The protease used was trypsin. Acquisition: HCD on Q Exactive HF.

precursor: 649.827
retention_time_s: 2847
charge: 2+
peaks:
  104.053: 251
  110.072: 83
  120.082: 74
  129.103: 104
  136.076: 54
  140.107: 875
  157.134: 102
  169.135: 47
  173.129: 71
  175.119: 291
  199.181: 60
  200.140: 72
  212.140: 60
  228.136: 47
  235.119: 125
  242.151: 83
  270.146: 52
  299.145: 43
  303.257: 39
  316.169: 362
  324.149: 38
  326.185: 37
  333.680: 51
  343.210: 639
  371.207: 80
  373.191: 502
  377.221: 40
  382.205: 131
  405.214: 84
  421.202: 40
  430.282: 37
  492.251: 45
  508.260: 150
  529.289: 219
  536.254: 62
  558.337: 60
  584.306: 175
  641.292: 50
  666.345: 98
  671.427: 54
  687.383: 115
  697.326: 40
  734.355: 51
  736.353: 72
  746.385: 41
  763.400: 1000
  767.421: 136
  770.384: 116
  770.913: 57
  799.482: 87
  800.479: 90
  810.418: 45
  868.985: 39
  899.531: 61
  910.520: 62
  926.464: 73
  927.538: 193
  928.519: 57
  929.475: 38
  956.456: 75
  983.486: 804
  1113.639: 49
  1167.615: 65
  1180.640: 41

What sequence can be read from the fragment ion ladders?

The 2+ precursor at m/z 649.827 corresponds to a neutral mass of 1297.639 Da.

y ladder (C-terminus first), start = water + proton (19.018):
y1 175.119: +156.101 = R
y3 343.210: +168.091 = a gap, perhaps A + P
y4 529.289: +186.079 = W
y5 666.345: +137.056 = H
y6 763.400: +97.055 = P
y7 926.464: +163.064 = Y
y8 983.486: +57.022 = G
y? 1167.615: +184.129 = a gap, perhaps A + L/I
Interval from the last y ion to the full peptide (MH+): 131.03 = M

Reading from the N-terminal end, the b series starts at a proton (1.007):
b? 316.169: +315.162 = a gap (residues unknown)
b? 373.191: +57.022 = G
b? 536.254: +163.063 = Y

Combined: M[gap 184.129]GYPHW[gap 168.091]R. These steps give only the mass of each gap.

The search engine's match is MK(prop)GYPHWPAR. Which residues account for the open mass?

K(prop) weighs 184.121, for the gap of 184.129.
PA weighs 168.090, for the gap of 168.091.
The peptide's calculated mass is 1297.639 Da.

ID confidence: 0.90
What each peak is: [(104.053, "immonium M"), (110.072, "immonium H"), (136.076, "immonium Y"), (175.119, "y1"), (235.119, "int. PH"), (242.151, "int. K(prop)G"), (299.145, "b2-NH3"), (316.169, "b2"), (324.149, "int. HW"), (326.185, "y3-NH3"), (333.680, "y5++"), (343.210, "y3"), (373.191, "b3"), (382.205, "y6++"), (405.214, "int. K(prop)GY"), (421.202, "int. PHW"), (492.251, "y8++"), (508.260, "a4"), (529.289, "y4"), (536.254, "b4"), (584.306, "y9++"), (666.345, "y5"), (763.400, "y6"), (926.464, "y7"), (983.486, "y8"), (1167.615, "y9")]